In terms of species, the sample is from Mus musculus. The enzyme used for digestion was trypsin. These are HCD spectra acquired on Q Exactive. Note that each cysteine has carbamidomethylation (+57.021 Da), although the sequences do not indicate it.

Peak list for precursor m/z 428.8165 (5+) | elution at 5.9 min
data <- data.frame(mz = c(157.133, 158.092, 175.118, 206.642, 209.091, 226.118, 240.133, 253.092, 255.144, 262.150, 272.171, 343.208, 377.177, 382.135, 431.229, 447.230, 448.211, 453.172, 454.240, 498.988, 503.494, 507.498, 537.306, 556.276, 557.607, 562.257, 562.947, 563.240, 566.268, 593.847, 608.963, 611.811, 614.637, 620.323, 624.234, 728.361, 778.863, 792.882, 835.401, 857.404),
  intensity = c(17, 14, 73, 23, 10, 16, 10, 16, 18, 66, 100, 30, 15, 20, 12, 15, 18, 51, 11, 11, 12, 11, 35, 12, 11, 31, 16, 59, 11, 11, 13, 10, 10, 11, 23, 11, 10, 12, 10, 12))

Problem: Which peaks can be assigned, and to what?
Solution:
272.171 y_2
175.118 y_1
343.208 y_3
255.144 y_2-NH3
157.133 a_2
158.092 y_1-NH3
556.276 y_9^2
857.404 y_14^2
792.882 y_13^2
620.323 y_10^2
454.240 y_4-NH3
728.361 y_12^2
835.401 b_14^2
614.637 y_15^3
611.811 y_10-NH3^2

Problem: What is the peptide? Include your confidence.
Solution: LANKEESEKERPEEQAPR, firm